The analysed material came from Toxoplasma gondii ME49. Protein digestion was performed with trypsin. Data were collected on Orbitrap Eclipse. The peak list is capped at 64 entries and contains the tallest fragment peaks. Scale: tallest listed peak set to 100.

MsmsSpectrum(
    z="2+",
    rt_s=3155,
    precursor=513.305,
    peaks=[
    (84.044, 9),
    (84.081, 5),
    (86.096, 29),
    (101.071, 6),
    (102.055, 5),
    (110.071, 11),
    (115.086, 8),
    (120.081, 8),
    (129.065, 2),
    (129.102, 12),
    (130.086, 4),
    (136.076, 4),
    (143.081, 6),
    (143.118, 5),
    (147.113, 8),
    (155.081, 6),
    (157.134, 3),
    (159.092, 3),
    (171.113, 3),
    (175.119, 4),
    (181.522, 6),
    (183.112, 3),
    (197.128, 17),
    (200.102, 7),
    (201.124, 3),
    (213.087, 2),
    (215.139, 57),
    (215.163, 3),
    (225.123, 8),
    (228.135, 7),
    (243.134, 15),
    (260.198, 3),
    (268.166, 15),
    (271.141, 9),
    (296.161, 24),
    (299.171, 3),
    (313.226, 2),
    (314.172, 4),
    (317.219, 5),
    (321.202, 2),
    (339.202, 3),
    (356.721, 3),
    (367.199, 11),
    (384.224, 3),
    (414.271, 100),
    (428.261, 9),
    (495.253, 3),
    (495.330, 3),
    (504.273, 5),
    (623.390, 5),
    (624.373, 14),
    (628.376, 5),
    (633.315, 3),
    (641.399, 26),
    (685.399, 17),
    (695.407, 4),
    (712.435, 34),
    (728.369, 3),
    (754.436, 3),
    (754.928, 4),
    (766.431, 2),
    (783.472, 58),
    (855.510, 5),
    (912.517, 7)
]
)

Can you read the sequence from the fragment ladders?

Precursor neutral mass is 1024.595 Da (m/z 513.305, charge state 2+).

y ladder, starting at 19.018 for water plus a proton, read from the C-terminus:
y1 147.113: +128.095 = K
y2 260.198: +113.085 = L/I
y3 317.219: +57.021 = G
y4 414.271: +97.052 = P
y6 641.399: +227.128 = a mass that would fit A + R, or L/I + N, or Q + V
y7 712.435: +71.036 = A
y8 783.472: +71.037 = A
Interval from the last y ion to the full peptide (MH+): 242.13 = a mass that would fit E + L/I, or K + N

b ions, from the N-terminus, starting at a proton (1.007):
b2 243.134: +242.127 = a mass that would fit E + L/I, or K + N
b3 314.172: +71.038 = A

The steps fix {242.127}AA{227.128}PGLK, where a mass stands for residues that they leave open. L is written for L/I.

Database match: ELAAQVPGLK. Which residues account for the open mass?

EL accounts for the 242.127 gap (calc. 242.127).
QV accounts for the 227.128 gap (calc. 227.127).
Peptide mass: 1024.592 Da (calculated).

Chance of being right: 99%
Peak identities: imm(E-H2O) (84.044), imm(K-NH3) (84.081), imm(L/I) (86.096), imm(Q) (101.071), a1 (102.055), internal AA-CO (115.086), y1-H2O (129.102), y1-NH3 (130.086), internal AA (143.081), internal GL-CO (143.118), y1 (147.113), internal PG (155.081), internal GL (171.113), internal VP (197.128), internal AQ (200.102), a2 (215.139), b2-H2O (225.123), internal QV (228.135), b2 (243.134), y2 (260.198), internal PGL (268.166), internal AAQ (271.141), b3-H2O (296.161), internal AQV (299.171), b3 (314.172), y3 (317.219), y6²⁺ (321.202), y7²⁺ (356.721), b4-H2O (367.199), internal LAAQ (384.224), y4 (414.271), b5-H2O (495.253), y6-NH3 (624.373), y6 (641.399), y7-NH3 (695.407), y7 (712.435), y8 (783.472)